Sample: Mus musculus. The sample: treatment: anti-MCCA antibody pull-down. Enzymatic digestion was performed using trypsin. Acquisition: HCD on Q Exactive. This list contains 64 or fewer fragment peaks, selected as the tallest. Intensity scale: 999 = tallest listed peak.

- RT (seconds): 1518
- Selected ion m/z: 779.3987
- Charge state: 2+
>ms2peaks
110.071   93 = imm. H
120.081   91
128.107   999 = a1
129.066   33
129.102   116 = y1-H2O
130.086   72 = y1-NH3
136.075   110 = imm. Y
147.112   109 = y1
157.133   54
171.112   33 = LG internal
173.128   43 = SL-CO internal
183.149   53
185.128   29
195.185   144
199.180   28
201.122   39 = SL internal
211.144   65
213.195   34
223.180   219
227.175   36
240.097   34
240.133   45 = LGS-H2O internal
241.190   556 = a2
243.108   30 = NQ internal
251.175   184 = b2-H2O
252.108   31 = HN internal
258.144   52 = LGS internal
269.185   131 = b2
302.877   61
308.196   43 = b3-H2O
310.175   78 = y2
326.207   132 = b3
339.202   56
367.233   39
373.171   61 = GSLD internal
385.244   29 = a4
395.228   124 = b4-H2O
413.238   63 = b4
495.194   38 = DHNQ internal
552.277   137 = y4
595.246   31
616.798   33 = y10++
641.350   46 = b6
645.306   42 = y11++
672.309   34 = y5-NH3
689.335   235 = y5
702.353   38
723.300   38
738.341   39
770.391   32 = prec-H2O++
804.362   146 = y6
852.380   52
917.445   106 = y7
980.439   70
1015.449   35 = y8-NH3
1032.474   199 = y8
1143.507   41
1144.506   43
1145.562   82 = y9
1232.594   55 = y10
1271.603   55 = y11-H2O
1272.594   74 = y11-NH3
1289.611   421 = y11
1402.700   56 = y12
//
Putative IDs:
* (ac)-LLGSLDIDHNQYK (confidence 0.75)